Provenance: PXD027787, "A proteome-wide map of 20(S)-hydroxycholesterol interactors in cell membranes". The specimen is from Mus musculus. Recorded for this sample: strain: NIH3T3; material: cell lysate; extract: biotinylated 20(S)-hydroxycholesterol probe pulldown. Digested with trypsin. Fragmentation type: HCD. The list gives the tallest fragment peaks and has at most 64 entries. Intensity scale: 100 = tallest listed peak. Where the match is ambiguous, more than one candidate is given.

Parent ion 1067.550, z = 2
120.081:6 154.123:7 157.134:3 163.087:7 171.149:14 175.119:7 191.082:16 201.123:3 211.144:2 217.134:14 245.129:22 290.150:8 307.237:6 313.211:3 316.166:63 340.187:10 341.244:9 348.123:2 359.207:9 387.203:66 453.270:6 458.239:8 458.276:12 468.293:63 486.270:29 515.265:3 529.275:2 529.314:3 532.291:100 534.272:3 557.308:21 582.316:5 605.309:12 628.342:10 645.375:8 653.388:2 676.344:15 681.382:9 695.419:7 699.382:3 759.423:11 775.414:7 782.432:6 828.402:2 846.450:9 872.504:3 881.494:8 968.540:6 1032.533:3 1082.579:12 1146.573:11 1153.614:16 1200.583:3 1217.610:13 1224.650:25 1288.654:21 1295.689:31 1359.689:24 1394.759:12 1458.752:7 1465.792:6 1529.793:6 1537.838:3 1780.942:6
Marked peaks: 175.12 = y1, 532.29 = y4, 645.38 = y5, 759.42 = y6, 872.50 = y7, 1032.53 = y8, 1146.57 = y9, 1217.61 = y10, 1288.65 = y11, 1359.69 = y12, 1458.75 = y13, 1529.79 = y14, 191.08 = b1, 290.15 = b2, 387.20 = b3, 534.27 = b4, 605.31 = b5, 676.34 = b6, 775.41 = b7, 846.45 = b8, 468.29 = y4-64, 515.27 = y4-17, 695.42 = y6-64, 968.54 = y8-64, 1082.58 = y9-64, 1153.61 = y10-64, 1200.58 = y10-17, 1224.65 = y11-64, 1295.69 = y12-64, 1394.76 = y13-64, 1465.79 = y14-64, 1780.94 = y17-64, 163.09 = a1, 359.21 = a3, 211.14 = int(IP), 217.13 = int(PF-28), 245.13 = int(PF), 316.17 = int(PFA), 486.27 = int(PFAAV), 557.31 = int(PFAAVA), 120.08 = imm F
Possible identities:
1. (carb)-FVPFAAVAAANC(cam)INIPLM(ox)R (confidence 90%)
Molecular formula: C96H152N26O25S2
Precursor neutral mass: 2133.085 Da